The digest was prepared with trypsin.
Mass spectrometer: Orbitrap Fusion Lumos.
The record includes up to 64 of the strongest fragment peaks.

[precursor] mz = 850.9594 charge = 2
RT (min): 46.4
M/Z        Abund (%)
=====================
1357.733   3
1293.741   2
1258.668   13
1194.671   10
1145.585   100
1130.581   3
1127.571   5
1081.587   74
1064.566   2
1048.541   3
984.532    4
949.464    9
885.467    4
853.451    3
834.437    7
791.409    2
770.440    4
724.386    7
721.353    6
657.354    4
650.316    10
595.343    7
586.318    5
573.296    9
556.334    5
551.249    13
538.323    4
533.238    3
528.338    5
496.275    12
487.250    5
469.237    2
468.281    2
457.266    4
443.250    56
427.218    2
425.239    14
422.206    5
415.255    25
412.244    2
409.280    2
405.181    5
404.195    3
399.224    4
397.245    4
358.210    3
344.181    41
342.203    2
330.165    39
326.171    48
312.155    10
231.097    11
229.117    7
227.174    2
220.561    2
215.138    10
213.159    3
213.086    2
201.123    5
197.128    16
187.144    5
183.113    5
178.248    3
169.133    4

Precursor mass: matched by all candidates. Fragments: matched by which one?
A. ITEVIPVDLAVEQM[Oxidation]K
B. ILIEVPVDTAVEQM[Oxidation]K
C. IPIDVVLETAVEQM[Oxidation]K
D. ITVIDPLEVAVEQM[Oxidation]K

Option A: ITEVIPVDLAVEQM[Oxidation]K.

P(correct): 99%
Ions assigned: a2 at 187.144; b2-H2O at 197.128; internal EV-CO at 201.123; internal TE-H2O at 213.086; internal VI at 213.159; b2 at 215.138; internal EV at 229.117; internal TE at 231.097; internal PVD at 312.155; b3-H2O at 326.171; internal TEV at 330.165; internal EVI at 342.203; b3 at 344.181; y3-CH4SO at 358.210; internal VDLA at 399.224; y3-H2O at 404.195; y3-NH3 at 405.181; internal VIPV at 409.280; a4 at 415.255; y3 at 422.206; b4-H2O at 425.239; b4 at 443.250; y4-CH4SO at 487.250; internal PVDLA at 496.275; a5 at 528.338; y4-H2O at 533.238; b5-H2O at 538.323; y4 at 551.249; b5 at 556.334; y10++ at 573.296; y5-CH4SO at 586.318; internal PVDLAV at 595.343; y5 at 650.316; y6-CH4SO at 657.354; y6 at 721.353; y7-CH4SO at 770.440; y7 at 834.437; y8-CH4SO at 885.467; y8 at 949.464; y9-CH4SO at 984.532; y9 at 1048.541; y10-CH4SO at 1081.587; y10-H2O at 1127.571; y10 at 1145.585; y11-CH4SO at 1194.671; y11 at 1258.668; y12-CH4SO at 1293.741; y12 at 1357.733